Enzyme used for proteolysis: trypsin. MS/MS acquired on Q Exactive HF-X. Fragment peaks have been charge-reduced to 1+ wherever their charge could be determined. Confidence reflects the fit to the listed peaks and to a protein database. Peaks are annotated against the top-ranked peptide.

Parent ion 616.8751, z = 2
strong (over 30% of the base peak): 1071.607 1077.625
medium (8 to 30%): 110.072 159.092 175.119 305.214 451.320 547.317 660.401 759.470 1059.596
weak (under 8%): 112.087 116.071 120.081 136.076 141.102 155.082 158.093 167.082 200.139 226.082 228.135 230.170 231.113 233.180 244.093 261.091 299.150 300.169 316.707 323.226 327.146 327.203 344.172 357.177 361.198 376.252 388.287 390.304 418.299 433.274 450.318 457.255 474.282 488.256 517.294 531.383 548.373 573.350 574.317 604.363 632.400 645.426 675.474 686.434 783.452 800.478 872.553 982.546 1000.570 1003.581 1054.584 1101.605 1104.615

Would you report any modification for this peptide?
Yes: a TMTpro tag on the N-terminus.

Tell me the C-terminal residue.
Arginine, symbol R.

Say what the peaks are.
175.119,y1
361.198,y2
474.282,y3
573.350,y4
686.434,y5
800.478,y6
433.274,b1
547.317,b2
660.401,b3
759.470,b4
872.553,b5
158.093,y1-NH3
344.172,y2-NH3
457.255,y3-NH3
783.452,y6-NH3
632.400,a3
327.203,NIV internal
112.087,imm. R-NH3
159.092,imm. W
305.214,intact tag

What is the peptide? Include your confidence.
  (+304.21)-QNIVLWR | 99%

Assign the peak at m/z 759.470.
Ion b4 is the peak at m/z 759.470: the first 4 residues (QNIV), charge 1+.

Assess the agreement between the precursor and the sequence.
The error is -0.4 ppm, given a calculated m/z of 616.8754.

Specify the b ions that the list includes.
b1, b2, b3, b4 and b5.

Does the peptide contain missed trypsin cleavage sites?
No, none.